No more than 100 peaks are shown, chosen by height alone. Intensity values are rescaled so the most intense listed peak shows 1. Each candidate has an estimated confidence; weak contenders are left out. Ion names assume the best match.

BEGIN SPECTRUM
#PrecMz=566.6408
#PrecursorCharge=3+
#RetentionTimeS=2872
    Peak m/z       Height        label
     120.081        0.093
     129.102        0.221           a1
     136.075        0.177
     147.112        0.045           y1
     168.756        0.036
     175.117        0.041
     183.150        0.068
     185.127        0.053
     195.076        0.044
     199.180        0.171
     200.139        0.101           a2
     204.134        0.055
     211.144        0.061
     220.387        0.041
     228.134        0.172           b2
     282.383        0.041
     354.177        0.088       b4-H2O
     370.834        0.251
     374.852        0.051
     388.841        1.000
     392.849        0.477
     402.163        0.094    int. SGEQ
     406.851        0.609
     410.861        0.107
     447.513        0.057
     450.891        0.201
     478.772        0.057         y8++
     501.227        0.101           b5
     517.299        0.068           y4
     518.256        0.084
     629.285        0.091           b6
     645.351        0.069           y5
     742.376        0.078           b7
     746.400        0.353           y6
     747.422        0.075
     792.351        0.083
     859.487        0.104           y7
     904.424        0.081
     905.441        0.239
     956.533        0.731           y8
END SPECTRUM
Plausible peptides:
* [Carbamidomethyl]-VASGEQLPLTQEQIK, 0.70
Precursor neutral mass: 1696.901 Da

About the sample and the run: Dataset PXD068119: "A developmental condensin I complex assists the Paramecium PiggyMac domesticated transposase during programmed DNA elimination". The sample comes from Paramecium tetraurelia. The study asks how the Paramecium PiggyMac (Pgm) domesticated transposase and its PgmL partners are targeted during programmed DNA elimination. Proximity labelling proteomes of Pgm and PgmL4a revealed condensin I subunits, and immunoprecipitations of a developmental condensin tested its physical links to the cleavage machinery. Proteins were subjected to digestion with trypsin. Spectra from timsTOF Pro 2.